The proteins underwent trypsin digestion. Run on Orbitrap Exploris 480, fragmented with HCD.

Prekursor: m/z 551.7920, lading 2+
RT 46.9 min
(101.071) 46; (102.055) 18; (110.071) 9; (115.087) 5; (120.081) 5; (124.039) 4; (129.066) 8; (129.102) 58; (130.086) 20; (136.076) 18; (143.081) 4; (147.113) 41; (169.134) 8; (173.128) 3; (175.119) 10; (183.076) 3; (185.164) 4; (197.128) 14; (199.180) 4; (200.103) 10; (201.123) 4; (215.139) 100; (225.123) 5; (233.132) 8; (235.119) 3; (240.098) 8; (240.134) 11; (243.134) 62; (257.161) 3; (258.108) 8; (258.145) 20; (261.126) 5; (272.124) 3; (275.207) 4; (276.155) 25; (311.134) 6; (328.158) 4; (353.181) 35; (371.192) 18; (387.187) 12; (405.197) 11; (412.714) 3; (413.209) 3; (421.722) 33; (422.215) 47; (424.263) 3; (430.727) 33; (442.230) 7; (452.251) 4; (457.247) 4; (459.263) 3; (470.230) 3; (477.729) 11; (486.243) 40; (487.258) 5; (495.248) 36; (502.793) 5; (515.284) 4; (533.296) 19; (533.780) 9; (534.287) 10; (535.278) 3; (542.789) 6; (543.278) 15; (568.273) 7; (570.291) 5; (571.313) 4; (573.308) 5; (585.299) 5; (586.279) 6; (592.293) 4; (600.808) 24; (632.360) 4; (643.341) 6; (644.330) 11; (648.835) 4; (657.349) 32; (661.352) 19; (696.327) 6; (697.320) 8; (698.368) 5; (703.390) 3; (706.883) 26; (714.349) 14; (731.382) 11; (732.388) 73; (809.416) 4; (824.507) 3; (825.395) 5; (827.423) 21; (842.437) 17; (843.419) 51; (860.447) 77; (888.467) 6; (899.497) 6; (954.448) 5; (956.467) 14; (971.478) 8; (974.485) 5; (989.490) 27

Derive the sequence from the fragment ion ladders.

In neutral form, the 2+ precursor at m/z 551.7920 has a mass of 1101.569 Da.

From the C-terminus, the y series, with water plus one proton (19.018) as its origin:
y1 147.113: +128.095 = K
y2 276.155: +129.042 = E
y3 405.197: +129.042 = E
y4 533.296: +128.099 = K
y5 661.352: +128.056 = Q
y6 732.388: +71.036 = A
y7 860.447: +128.059 = Q
y8 989.490: +129.043 = E
Last y -> MH+ (whole peptide): 113.09 = L/I

Beginning at a proton (1.007), read the b ions from the N-terminus:
b2 243.134: +242.127 = possibly E + L/I, or K + N
b3 371.192: +128.058 = Q
b4 442.230: +71.038 = A
b5 570.291: +128.061 = Q
b7 827.423: +257.132 = possibly A + W, or E + K, or R + T
b8 956.467: +129.044 = E
From the last b ion to the whole peptide (MH+, less water): 128.10 = K

The matching peptide is LEQAQKEEK; 1101.567 Da is its calculated mass. The ladders do not distinguish L from I.

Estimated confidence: 99%
Marked peaks:
* 101.071 = imm. Q
* 102.055 = imm. E
* 129.102 = y1-18
* 130.086 = y1-17
* 147.113 = y1
* 200.103 = QA internal
* 215.139 = a2
* 225.123 = b2-18
* 240.098 = EQ-18 internal
* 243.134 = b2
* 257.161 = QK internal
* 258.108 = EQ internal
* 258.145 = y2-18
* 276.155 = y2
* 353.181 = b3-18
* 371.192 = b3
* 387.187 = y3-18
* 405.197 = y3
* 421.722 = y7-18^2+
* 422.215 = y7-17^2+
* 430.727 = y7^2+
* 442.230 = b4
* 486.243 = y8-18^2+
* 495.248 = y8^2+
* 515.284 = y4-18
* 533.296 = y4
* 542.789 = prec-18^2+
* 543.278 = prec-17^2+
* 570.291 = b5
* 643.341 = y5-18
* 644.330 = y5-17
* 661.352 = y5
* 732.388 = y6
* 809.416 = b7-18
* 827.423 = b7
* 842.437 = y7-18
* 843.419 = y7-17
* 860.447 = y7
* 956.467 = b8
* 971.478 = y8-18
* 989.490 = y8